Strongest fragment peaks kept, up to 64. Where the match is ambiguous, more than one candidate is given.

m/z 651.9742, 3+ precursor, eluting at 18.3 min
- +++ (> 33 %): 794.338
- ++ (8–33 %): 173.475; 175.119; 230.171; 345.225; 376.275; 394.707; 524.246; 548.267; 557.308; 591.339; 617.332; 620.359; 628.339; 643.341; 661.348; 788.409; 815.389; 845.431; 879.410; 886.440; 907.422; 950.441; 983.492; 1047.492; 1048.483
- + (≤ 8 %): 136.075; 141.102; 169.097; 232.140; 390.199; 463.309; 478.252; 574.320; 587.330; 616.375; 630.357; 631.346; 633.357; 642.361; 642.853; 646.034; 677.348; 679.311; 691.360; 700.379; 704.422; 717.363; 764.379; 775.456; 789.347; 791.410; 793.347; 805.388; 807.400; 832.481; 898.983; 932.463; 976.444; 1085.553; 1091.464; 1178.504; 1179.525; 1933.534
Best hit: [TMT6plex]-C[Carbamidomethyl]SAMDIPADTNM[Oxidation]NLR - 0.99
Elemental formula: C75[13C]4H133N22[15N]O28S3; Calculated mass: 1952.8957 Da; Precursor mass error: +2.6 ppm; Matched intensity: 43%; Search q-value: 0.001; Source protein: Hydroxyproline-rich cell wall protein (CHLRE_16g693601v5, A0A2K3CSD6); Precursor neutral mass: 1952.901 Da
What each peak is: y1 at 175.119 | intact tag at 230.171 | b1 at 390.199 | y9 2+ at 524.246 | b3 at 548.267 | b4 at 679.311 | y6-CH4SO at 700.379 | y6 at 764.379 | b5 at 794.338 | y7 at 879.410 | y8-CH4SO at 886.440 | b6 at 907.422 | y8 at 950.441 | y9-CH4SO at 983.492 | y9 at 1047.492

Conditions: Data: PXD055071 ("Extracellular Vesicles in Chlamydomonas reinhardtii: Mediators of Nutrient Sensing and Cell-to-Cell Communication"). Organism(s): Chlamydomonas reinhardtii. Experimental condition: material: extracellular vesicles from culture medium. Proteins were subjected to digestion with trypsin. Data were collected with HCD fragmentation on Orbitrap Fusion.